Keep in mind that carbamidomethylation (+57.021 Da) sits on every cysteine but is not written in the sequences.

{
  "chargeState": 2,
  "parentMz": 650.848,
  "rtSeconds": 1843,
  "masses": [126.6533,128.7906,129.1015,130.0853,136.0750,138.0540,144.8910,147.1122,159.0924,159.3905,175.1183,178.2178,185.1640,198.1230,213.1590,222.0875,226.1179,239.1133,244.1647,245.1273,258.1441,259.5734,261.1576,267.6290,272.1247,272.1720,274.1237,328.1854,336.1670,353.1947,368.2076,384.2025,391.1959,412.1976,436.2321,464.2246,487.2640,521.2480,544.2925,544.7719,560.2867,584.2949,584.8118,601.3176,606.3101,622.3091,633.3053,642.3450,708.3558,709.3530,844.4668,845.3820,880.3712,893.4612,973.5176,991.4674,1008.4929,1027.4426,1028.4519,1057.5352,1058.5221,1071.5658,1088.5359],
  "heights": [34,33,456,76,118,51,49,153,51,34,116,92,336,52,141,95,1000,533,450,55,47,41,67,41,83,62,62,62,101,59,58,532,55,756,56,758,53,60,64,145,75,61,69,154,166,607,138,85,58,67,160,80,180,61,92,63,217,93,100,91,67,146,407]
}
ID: VLDEGKVNMAPK
P(correct): 0.99
Chemical formula: C56H97N15O18S; Calculated monoisotopic mass: 1299.6857 Da; Matched intensity: 28%; Cleavages seen: 8 of 11; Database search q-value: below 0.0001; Protein match: Transport and Golgi organization protein 1 homolog (MIA3, Q5JRA6); Position in protein: 1749-1760; Protein's organism: Homo sapiens; Stretches of unproven order: G5-K6, N8-A10
Annotation: 129.1015: y1-H2O; 130.0853: y1-NH3; 147.1122: y1; 185.1640: a2; 213.1590: b2; 244.1647: y2; 328.1854: b3; 487.2640: y9^2+; 544.7719: y10^2+; 560.2867: y5; 601.3176: y11^2+; 642.3450: b6; 844.4668: y8; 973.5176: y9; 1057.5352: b10; 1088.5359: y10

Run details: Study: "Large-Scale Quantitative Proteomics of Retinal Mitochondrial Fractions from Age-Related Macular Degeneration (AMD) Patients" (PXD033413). The sample was obtained from Homo sapiens. The sample: material: retinal pigment epithelium, organelle-enriched fraction; clinical group: no AMD (Minnesota Grading System stage 1). The protein sample was treated with trypsin for digestion. Acquisition was done on Orbitrap Fusion Lumos.